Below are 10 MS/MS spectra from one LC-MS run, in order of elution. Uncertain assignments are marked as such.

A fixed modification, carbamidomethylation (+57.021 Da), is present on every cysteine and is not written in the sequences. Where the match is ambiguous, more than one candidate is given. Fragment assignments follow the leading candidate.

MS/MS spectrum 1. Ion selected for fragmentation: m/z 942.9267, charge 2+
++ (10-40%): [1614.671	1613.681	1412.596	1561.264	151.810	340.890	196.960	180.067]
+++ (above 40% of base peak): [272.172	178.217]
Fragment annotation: 272.172 y2, 1412.596 y13, 1613.681 b15, 1614.671 b15 isotope
Best hit: KALCPDHDSDSSGKDPR
Chance of being right: 0.60
Runners-up: nothing close

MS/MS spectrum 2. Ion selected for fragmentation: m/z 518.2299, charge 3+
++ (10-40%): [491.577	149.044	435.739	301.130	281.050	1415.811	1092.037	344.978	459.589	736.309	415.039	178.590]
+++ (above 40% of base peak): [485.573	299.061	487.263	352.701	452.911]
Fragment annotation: no assignments
Best hit: no reliable match

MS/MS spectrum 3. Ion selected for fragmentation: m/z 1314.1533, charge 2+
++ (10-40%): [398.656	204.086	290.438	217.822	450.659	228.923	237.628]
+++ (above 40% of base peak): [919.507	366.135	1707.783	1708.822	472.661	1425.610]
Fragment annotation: no assignments
Best hit: no confident match

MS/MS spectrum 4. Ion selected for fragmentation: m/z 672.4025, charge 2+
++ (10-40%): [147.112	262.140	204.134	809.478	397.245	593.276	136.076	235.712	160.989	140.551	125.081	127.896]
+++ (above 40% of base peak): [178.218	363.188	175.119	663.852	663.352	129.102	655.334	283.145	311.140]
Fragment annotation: no assignments
Best hit: unassigned

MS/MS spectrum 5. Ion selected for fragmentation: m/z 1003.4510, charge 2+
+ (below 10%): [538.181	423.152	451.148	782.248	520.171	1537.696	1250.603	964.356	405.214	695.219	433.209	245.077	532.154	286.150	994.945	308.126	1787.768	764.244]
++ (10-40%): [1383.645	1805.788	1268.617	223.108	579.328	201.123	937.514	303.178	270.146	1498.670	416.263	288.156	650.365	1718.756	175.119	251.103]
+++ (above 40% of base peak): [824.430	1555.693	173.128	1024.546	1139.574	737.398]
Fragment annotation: no assignments
Best hit: not identified

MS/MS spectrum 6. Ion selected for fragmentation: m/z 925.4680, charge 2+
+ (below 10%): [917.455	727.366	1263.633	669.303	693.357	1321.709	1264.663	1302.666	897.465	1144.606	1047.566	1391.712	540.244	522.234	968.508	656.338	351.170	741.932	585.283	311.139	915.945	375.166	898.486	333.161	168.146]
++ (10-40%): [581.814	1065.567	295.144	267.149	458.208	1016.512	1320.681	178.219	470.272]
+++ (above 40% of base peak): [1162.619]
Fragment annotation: no assignments
Best hit: not identified
Seems to contain ions of: FFYAGTPPAGLAADSHVK [z=2] - 295.144 b2, 458.208 b3, 470.272 y4, 656.338 y6, 1065.567 y11, 1162.619 y12

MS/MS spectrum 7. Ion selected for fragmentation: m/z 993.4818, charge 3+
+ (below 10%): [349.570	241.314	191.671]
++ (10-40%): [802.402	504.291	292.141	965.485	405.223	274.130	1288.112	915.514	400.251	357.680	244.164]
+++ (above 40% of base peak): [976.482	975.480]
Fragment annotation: no assignments
Best hit: no confident match

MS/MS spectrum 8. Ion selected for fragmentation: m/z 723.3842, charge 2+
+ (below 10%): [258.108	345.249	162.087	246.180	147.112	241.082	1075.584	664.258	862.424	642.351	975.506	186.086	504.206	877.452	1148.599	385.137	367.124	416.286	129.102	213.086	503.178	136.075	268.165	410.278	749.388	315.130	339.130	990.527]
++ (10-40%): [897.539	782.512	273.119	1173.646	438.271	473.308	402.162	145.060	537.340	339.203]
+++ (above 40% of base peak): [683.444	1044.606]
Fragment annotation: no assignments
Best hit: no peptide assigned

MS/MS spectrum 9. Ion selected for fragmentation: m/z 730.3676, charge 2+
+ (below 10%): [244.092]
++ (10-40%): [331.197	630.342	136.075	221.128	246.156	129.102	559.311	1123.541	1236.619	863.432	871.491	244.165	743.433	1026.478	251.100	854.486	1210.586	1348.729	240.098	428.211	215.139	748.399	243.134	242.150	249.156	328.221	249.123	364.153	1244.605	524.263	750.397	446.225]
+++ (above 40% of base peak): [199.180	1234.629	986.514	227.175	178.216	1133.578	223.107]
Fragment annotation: no assignments
Best hit: no peptide assigned

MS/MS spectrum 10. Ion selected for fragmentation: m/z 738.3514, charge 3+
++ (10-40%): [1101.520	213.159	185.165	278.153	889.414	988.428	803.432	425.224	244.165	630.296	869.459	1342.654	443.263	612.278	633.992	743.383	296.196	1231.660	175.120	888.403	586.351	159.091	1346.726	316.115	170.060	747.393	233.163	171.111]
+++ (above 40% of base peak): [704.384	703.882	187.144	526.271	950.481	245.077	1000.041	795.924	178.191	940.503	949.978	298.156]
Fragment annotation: 175.120 y1, 803.432 y6, 940.503 y7, 703.882 y13++, 747.393 y14++, 795.924 y15++, 869.459 y16++, 245.077 b2, 316.115 b3, 159.091 W immonium, 704.384 y13++ isotope
Best hit: DEACFPSPGAGALHWELLSR
Chance of being right: 0.90
Runners-up: nothing close
Modified residues: only the fixed ones

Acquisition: Sample: Homo sapiens. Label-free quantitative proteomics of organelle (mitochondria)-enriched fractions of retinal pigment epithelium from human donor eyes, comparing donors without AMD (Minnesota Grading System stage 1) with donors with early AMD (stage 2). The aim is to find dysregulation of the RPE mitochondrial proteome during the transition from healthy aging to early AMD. Conditions of this sample: material: retinal pigment epithelium, organelle-enriched fraction; clinical group: early AMD (Minnesota Grading System stage 2). The peptides come from proteins digested with trypsin. Spectrometer: Orbitrap Fusion Lumos.